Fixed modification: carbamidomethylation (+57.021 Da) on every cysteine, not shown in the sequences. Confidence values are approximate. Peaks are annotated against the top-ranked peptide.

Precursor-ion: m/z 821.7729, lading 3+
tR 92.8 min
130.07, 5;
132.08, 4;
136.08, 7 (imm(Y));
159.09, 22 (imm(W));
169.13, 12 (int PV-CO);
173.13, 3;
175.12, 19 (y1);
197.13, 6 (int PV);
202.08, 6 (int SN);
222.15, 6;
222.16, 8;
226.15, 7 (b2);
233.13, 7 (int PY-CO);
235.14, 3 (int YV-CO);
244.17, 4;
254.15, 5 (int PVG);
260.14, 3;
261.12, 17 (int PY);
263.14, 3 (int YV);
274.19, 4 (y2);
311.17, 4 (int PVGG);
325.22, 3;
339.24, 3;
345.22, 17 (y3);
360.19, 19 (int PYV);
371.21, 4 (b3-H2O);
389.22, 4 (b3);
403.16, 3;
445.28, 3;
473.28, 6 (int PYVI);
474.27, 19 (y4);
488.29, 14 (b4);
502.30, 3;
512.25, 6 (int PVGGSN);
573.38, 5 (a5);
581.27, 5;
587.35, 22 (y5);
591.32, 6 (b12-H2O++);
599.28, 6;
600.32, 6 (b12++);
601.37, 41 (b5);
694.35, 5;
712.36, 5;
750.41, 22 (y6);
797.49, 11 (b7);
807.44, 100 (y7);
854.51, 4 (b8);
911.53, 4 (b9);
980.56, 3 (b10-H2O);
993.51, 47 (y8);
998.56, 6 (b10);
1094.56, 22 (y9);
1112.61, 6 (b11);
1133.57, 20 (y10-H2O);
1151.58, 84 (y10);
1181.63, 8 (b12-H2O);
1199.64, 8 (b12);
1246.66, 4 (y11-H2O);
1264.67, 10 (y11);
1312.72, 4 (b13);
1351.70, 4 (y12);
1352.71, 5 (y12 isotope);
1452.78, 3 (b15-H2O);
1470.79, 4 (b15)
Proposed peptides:
  KPYVIPVGGSNSLGTWGYIEAVR: 99%
Theoretical neutral mass: 2462.2958 Da
Error: +0.4 ppm
Bonds covered: 20 of 22
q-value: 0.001
Observed mass: 2462.297 Da
Residues the ladder does not order: K1-P2, P6-V7

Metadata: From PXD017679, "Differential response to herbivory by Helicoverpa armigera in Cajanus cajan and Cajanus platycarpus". Species of origin: Cajanus cajan. Sample details: material: leaf. For digestion, trypsin was used. MS/MS acquired on Q Exactive HF.